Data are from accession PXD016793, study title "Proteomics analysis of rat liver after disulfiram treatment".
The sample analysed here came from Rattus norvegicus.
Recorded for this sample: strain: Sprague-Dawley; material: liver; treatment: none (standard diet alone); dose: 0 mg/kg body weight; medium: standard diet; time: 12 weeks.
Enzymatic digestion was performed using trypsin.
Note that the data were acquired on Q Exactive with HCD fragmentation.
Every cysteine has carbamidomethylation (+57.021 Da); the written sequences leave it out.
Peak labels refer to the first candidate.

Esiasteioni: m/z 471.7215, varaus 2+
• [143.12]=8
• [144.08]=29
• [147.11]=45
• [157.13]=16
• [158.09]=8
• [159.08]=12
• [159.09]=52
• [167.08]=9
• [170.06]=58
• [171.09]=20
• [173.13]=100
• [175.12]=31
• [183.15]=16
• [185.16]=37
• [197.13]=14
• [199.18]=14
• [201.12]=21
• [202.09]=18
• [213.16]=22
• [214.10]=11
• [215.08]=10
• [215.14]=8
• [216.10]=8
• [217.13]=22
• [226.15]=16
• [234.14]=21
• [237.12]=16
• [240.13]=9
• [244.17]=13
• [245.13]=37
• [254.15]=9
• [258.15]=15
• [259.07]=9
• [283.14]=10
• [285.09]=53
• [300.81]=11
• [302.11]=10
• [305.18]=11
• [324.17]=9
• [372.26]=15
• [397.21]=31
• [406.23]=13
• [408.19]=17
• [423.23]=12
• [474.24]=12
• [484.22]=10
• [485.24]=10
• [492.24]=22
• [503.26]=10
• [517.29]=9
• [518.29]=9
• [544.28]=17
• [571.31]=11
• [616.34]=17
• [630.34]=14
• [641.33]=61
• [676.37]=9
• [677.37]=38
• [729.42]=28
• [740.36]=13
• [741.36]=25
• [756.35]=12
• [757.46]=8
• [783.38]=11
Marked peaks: 147.11 = y1+, 234.14 = y2+, 397.21 = y3+, 544.28 = y4+, 641.33 = y5+, 756.35 = y6+, 302.11 = b2+, 159.09 = immonium W
Interpretation: WDPFYSK
P(correct): 0.99
Elemental formula: C47H59N9O12 | Monoisotopic mass: 941.4283 Da | Error: +0.1 ppm | Share of listed intensity explained: 20% | Bond coverage: 6 of 6 | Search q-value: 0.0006